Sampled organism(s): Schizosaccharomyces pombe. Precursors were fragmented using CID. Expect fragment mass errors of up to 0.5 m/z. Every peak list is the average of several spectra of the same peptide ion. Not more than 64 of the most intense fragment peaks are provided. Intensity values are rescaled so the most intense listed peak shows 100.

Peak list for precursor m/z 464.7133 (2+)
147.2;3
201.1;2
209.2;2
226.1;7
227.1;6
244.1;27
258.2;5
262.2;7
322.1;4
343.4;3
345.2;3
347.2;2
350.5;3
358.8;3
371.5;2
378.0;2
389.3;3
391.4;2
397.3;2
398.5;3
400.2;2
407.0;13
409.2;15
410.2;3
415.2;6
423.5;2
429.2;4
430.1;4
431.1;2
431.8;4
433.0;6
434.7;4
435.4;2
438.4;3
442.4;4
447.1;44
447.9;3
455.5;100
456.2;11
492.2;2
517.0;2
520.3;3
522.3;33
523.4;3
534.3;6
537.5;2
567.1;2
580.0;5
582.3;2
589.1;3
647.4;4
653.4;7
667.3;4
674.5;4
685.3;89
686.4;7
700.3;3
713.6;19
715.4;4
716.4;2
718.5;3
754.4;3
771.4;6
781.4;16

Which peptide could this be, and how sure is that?
DQYLM[+15.9949]SR (confident)

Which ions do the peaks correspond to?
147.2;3 n/a
201.1;2 n/a
209.2;2 n/a
226.1;7 b2-H2O
227.1;6 n/a
244.1;27 b2
258.2;5 n/a
262.2;7 y2
322.1;4 n/a
343.4;3 n/a
345.2;3 n/a
347.2;2 n/a
350.5;3 n/a
358.8;3 n/a
371.5;2 n/a
378.0;2 n/a
389.3;3 n/a
391.4;2 n/a
397.3;2 n/a
398.5;3 n/a
400.2;2 n/a
407.0;13 b3 or y6²⁺
409.2;15 y3
410.2;3 y3 13C
415.2;6 n/a
423.5;2 n/a
429.2;4 n/a
430.1;4 n/a
431.1;2 n/a
431.8;4 n/a
433.0;6 n/a
434.7;4 n/a
435.4;2 n/a
438.4;3 n/a
442.4;4 n/a
447.1;44 n/a
447.9;3 n/a
455.5;100 precursor-H2O²⁺
456.2;11 n/a
492.2;2 n/a
517.0;2 n/a
520.3;3 b4
522.3;33 y4
523.4;3 y4 13C
534.3;6 n/a
537.5;2 n/a
567.1;2 n/a
580.0;5 n/a
582.3;2 n/a
589.1;3 n/a
647.4;4 n/a
653.4;7 n/a
667.3;4 n/a
674.5;4 n/a
685.3;89 y5
686.4;7 y5 13C
700.3;3 n/a
713.6;19 n/a
715.4;4 n/a
716.4;2 n/a
718.5;3 n/a
754.4;3 b6
771.4;6 n/a
781.4;16 n/a

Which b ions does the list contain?
b2, b4 and b6.

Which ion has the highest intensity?
The signal at m/z 455.5 is annotated precursor-H2O²⁺: the whole peptide after loss of water.